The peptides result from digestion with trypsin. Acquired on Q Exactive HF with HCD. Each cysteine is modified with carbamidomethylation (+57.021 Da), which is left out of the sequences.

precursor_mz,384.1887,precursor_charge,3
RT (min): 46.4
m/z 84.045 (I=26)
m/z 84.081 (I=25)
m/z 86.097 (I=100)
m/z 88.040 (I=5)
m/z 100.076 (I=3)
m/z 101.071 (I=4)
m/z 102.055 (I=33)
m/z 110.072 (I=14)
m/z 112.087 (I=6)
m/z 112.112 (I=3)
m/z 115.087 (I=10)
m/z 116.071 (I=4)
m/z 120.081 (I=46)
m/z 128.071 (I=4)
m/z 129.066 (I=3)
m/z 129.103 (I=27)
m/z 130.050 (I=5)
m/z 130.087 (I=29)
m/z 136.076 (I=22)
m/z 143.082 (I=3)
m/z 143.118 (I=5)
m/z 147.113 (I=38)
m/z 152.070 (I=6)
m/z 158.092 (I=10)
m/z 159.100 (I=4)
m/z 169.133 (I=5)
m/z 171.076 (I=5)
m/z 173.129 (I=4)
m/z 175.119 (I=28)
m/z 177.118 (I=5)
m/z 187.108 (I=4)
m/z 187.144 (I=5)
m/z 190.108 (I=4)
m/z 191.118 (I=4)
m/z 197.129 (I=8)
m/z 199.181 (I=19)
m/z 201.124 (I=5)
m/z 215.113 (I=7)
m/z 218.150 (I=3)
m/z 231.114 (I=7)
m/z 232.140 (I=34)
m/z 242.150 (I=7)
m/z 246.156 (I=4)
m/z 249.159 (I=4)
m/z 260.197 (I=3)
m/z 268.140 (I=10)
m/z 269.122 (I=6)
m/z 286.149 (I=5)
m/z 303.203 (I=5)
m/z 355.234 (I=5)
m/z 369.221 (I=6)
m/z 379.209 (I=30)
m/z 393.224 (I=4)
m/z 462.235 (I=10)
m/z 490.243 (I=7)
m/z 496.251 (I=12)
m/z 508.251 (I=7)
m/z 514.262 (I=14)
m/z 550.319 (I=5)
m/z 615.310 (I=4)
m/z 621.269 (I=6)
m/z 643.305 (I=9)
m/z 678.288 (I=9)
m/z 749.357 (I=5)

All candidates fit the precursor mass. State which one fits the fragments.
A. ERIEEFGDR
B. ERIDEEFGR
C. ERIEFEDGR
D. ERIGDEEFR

B (ERIDEEFGR). Matches among the b and y ions: 2 for A, 8 for B, 3 for C and 2 for D.

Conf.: very high
Ions assigned: 84.045 immonium E-H2O, 86.097 immonium L/I, 88.040 immonium D, 102.055 a_1, 112.087 immonium R-NH3, 120.081 immonium F, 158.092 y_1-NH3, 175.119 y_1, 190.108 y_3(2+), 191.118 b_3-H2O(2+), 215.113 y_2-NH3, 232.140 y_2, 268.140 b_2-H2O, 269.122 b_2-NH3, 286.149 b_2, 379.209 y_3, 490.243 y_4-H2O, 496.251 b_4-H2O, 508.251 y_4, 514.262 b_4, 615.310 a_5, 643.305 b_5